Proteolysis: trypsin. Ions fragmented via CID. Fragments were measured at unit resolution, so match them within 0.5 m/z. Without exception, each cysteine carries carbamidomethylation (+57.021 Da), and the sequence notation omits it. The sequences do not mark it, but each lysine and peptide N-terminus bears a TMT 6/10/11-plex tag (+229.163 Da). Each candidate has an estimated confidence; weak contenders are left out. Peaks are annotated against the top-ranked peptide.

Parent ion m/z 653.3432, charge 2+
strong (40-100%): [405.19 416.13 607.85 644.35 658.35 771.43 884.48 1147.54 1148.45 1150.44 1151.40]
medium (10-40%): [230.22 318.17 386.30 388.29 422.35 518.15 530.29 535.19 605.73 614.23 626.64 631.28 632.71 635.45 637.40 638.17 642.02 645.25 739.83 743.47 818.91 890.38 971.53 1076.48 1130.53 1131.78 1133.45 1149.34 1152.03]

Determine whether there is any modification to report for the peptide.
Nope.

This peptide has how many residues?
It contains 9 residues.

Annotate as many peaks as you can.
422.35 -> y3, 535.19 -> y4, 890.38 -> y7, 416.13 -> b2, 530.29 -> b3, 658.35 -> b4, 771.43 -> b5, 884.48 -> b6, 971.53 -> b7, 318.17 -> y2-NH3, 405.19 -> y3-NH3, 518.15 -> y4-NH3, 388.29 -> a2, 644.35 -> precursor-H2O^2

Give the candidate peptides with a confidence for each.
GENQILSCR
Conf.: secure, 99%
Close rivals: n/a

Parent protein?
Urea transporter 1 (Slc14a1, Q8VHL0, Mus musculus), residues 13 to 21.

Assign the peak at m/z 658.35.
The annotation at m/z 658.35 is b4, which stands for the first 4 residues (GENQ), charge 1+.

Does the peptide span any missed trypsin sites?
None.

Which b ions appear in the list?
b2, b3, b4, b5, b6 and b7.